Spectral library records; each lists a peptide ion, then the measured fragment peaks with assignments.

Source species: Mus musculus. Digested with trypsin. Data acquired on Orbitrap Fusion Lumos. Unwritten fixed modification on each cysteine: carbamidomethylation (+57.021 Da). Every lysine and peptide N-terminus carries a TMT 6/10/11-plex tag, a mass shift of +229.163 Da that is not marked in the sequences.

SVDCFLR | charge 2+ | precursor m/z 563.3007
120.081 74 imm(F)
133.043 6 imm(C(cam))
156.114 3
158.093 7 y1-NH3
166.087 26
175.119 29 y1
177.103 10
188.160 3
205.098 3
223.108 15
230.171 25 cleaved tag
235.108 3
248.181 10
270.179 5
271.177 5 y2-NH3
276.066 3
280.112 4
289.208 3 a1
303.682 4
308.107 4
317.203 7 b1
329.714 5
330.206 4
342.722 26
344.250 10
345.198 3
356.702 3
369.246 14
369.709 3
371.157 7
376.277 5
378.715 100
386.272 6
388.277 3 a2
416.272 5 b2
438.251 4
452.249 3
466.762 3
480.760 6
489.765 27
531.299 29 b3
548.326 3
567.346 5
595.303 26 y4
599.295 3
600.321 6
602.303 3
624.368 6
663.335 7 a4
691.330 24 b4
710.330 3 y5
739.395 35
740.327 4
756.422 16
809.399 4 y6
810.403 12 a5
838.398 10 b5
896.430 5
950.444 3
951.446 3
953.452 4
967.467 11
968.467 21
971.475 15
Match probability: 0.99

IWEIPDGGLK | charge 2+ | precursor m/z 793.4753
120.081 1
159.092 4 imm(W)
173.150 4
175.157 2
176.160 5
186.153 4
188.160 5
213.088 2 int PD
216.102 1
229.167 3
229.187 1
230.171 100 cleaved tag
248.181 3
270.109 1 int PDG
288.135 2 int WE-CO
299.103 2
300.171 1
315.260 37 a1
316.130 8 int WE
327.131 3 int PDGG
342.252 2
342.271 2
343.255 48 b1
376.277 26 y1
412.220 4
429.214 1 int WEI
440.215 3 int PDGGL
446.277 1
485.345 2
489.361 5 y2
501.340 5 a2
529.335 24 b2
546.383 5 y3
586.322 2
602.401 1
603.404 46 y4
630.383 22 a3
657.366 2
658.378 77 b3
660.368 2
661.366 3
701.405 1 y5-NH3
718.432 6 y5
736.458 1
743.467 7 a4
771.462 16 b4
797.474 3 y6-H2O
814.481 1
815.484 55 y6
928.568 8 y7
983.542 5 b6
1039.601 1 y8-H2O
1057.611 3 y8
1097.585 1 b8
1243.691 5 y9
1427.804 1
1428.810 2
1431.821 2
Match probability: 0.99

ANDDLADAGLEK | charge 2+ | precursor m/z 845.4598
121.029 64
124.243 4
138.031 8
149.060 100
153.031 5
175.119 11
176.160 5
178.302 12
194.938 4
195.935 4
216.740 4
230.171 56 cleaved tag
246.422 4
273.213 7 a1
376.276 25 y1
391.889 4
415.250 5 b2
505.319 11 y2
513.252 5 b3-NH3
530.279 14 b3
563.128 4
645.305 23 b4
746.461 13 y5
819.141 5
861.488 6 y6
917.471 4
932.529 5 y7
944.452 16 b7
946.546 4
970.662 4
1072.511 7 b9
1190.419 5
Match probability: 0.99

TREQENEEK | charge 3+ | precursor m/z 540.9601
173.150 7
175.119 15
176.160 8
222.157 8
230.171 89 cleaved tag
241.082 7
244.164 8 b2++
262.152 9
294.688 20
308.685 14 b3++
331.219 11 b1
358.717 14
376.276 90 y1
423.238 35
437.236 17 b5++
445.298 12
445.749 10
470.293 33 b2-NH3
487.311 10 y2-H2O
494.257 17 b6++
505.319 62 y2
508.765 19
526.285 7
535.284 25 precursor-NH3+++
544.781 30
558.779 25 b7++
571.341 20
599.336 48 b3-NH3
609.303 16
616.360 35 b3
623.300 21 b8++
632.305 51
634.362 31 y3
644.347 8
687.841 11
696.353 20
699.399 12
710.363 8
723.359 23
724.864 21
727.395 39 b4-NH3
731.378 11 y4-NH3
731.871 47
732.371 100
733.876 85
748.405 31 y4
759.374 10
845.470 8 a5
856.438 23 b5-NH3
873.462 9 b5
877.447 13 y5
970.480 11 b6-NH3
987.504 12 b6
1088.553 11 a7
1099.523 10 b7-NH3
1116.550 8 b7
1134.551 9 y7
1217.594 9 a8
1245.588 8 b8
1295.595 7
1304.607 14
1306.604 21
1310.626 14
1312.624 20
Match probability: 0.99

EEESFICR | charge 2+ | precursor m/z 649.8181
120.081 76 imm(F)
133.043 10 imm(C(cam))
136.076 19
138.055 16
155.045 9
158.092 21 y1-NH3
167.092 8
169.133 7
172.072 37
175.119 91 y1
187.108 7
195.088 13
198.087 17
201.098 8
226.082 7
230.170 100 cleaved tag
241.082 13
242.114 9
243.109 29
244.093 11
248.180 16
259.092 8
281.125 15
318.123 26 y2-NH3
331.218 15 a1
335.150 15 y2
359.213 22 b1
376.276 58
407.167 16
425.177 11
447.313 14
448.233 14 y3
475.344 37
488.255 24 b2
510.791 8
573.311 9
590.373 11
601.340 8
604.311 14
617.297 27 b3
676.336 13 a4
682.333 17 y5
686.320 16 b4-H2O
704.330 60 b4
719.417 9
730.394 8
758.385 8
790.450 21
812.384 9
823.402 34 a5
834.390 10
849.388 9
851.399 49 b5
861.485 14
902.543 8
940.416 14 y7
964.482 13 b6
1008.556 16
1123.470 8
1124.481 11
1126.482 13
1141.496 28
1142.498 35
1144.508 27
Match probability: 0.99

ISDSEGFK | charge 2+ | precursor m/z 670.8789
120.081 3 imm(F)
136.076 8
173.150 5
175.119 5
175.157 3
176.160 5
186.153 4
188.160 8
201.124 2
229.167 3
230.171 100 cleaved tag
248.181 11
315.260 18 a1
318.706 2
331.219 2
343.255 17 b1
344.214 2
367.230 5
376.277 31 y1
402.751 2
430.287 7 b2
447.314 6
463.309 5
473.330 5
475.345 6
480.314 5
480.775 2
499.300 3
507.278 5
523.345 6 y2
545.315 30 b3
562.377 2
574.414 3
576.358 2
579.383 3
580.367 18 y3
620.362 4
624.270 2
632.347 6 b4
636.404 4
661.874 2 precursor-H2O++
691.418 2
707.394 2
709.410 5 y4
733.395 5 a5
761.390 12 b5
796.442 18 y5
804.494 3
818.411 7 b6
821.438 2
835.330 3
841.376 2
899.328 3
911.469 4 y6
937.485 6 a7
965.480 5 b7
983.490 5
998.501 16 y7
1111.584 5
1165.605 4
1168.612 3
1182.622 12
1183.622 20
1186.631 13
Match probability: 0.99